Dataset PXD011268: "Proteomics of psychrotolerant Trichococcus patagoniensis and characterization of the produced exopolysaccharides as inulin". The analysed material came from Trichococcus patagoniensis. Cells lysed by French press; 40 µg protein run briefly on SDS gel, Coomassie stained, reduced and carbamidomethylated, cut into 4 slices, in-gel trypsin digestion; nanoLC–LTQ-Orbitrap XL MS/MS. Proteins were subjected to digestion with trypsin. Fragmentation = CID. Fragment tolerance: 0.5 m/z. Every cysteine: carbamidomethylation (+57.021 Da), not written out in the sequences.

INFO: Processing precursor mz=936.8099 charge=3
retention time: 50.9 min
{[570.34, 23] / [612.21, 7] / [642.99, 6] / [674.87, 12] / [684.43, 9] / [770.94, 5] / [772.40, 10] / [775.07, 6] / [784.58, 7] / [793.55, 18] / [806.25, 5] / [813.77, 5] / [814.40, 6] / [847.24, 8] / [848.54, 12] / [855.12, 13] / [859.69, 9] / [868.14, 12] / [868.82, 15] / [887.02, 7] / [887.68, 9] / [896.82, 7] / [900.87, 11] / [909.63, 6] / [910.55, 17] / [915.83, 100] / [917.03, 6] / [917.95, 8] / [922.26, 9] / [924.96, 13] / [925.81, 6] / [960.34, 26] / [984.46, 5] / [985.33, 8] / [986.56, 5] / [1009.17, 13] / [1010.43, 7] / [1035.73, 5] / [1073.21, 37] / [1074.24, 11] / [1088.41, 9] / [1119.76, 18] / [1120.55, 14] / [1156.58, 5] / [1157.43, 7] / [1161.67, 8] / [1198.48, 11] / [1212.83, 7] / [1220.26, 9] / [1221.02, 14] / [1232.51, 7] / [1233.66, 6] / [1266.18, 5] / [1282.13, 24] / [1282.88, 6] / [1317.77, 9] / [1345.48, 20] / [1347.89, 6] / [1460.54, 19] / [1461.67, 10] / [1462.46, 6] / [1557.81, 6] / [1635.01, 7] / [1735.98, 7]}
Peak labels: y5 570.34, y6 684.43, y8 960.34, y9 1073.21, y10 1220.26, y11²⁺ 674.87, y14²⁺ 887.68, y19³⁺ 793.55, b7 847.24, b10 1198.48, b11 1345.48, b12 1460.54, b14 1735.98, b14²⁺ 868.82, b15²⁺ 924.96, b18²⁺ 1119.76, b20²⁺ 1232.51, b21²⁺ 1282.13, b21³⁺ 855.12, b22²⁺ 1317.77, b15-H2O²⁺ 915.83, y9 isotope 1074.24, b12 isotope 1461.67
Proposed peptides:
#1 TITDRLFSTYFDKFLM[Oxidation]ENPQVAR - 99%
PTMs: oxidation on M16
Molecular formula: C127H194N32O38S
Precursor error: +4.5 ppm
Share of listed intensity explained: 57%
Backbone bonds with an ion: 14 of 22
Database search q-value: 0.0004